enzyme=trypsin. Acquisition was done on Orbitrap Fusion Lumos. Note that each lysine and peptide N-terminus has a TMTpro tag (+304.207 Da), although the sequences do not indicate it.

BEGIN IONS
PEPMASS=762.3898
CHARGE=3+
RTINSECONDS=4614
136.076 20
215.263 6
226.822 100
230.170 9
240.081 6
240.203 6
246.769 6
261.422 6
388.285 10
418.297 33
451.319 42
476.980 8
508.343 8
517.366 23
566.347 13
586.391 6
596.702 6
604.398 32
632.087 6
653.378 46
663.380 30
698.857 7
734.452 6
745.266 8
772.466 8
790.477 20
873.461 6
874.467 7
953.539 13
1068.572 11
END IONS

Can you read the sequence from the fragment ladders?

Precursor record: m/z 762.3898 | charge 3+ | neutral mass 2284.148 Da.

y ions, from the C-terminus, starting at water plus a proton (19.018):
y1 451.319: +432.301 = K(+304.21)
y2 566.347: +115.028 = possibly D
y3 653.378: +87.031 = S
y5 873.461: +220.083 = a gap (could be G + Y, in either order)
Remainder from the last y ion to MH+: 1411.69 = a gap, not read here

The b ions, taken from the N-terminus, build up from a proton (1.007):
b1 418.297: +417.290 = L/I with the terminal +304.21
b2 517.366: +99.069 = V
b3 604.398: +87.032 = S
b4 790.477: +186.079 = W
b5 953.539: +163.062 = Y
b6 1068.572: +115.033 = D

b 1068.572 plus y 873.461 differs from the neutral mass plus two protons by 344.13 = a gap, not read here

What the steps support is LVSWYD[344.13 Da][220.083 Da]S[115.028 Da]K; they leave the rest open. Any L could be I.

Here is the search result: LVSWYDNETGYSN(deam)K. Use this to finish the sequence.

344.13 Da is NET, whose residues add up to 344.133.
220.083 Da is GY, whose residues add up to 220.085.
115.028 Da is N(deam), whose residues add up to 115.027.
The peptide's calculated mass is 2284.151 Da.

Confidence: firm
Identified fragments: 136.076: Imm-Y; 418.297: b1; 451.319: y1; 517.366: b2; 566.347: y2; 586.391: b3-H2O; 604.398: b3; 653.378: y3; 772.466: b4-H2O; 790.477: b4; 873.461: y5; 874.467: y5 isotope; 953.539: b5; 1068.572: b6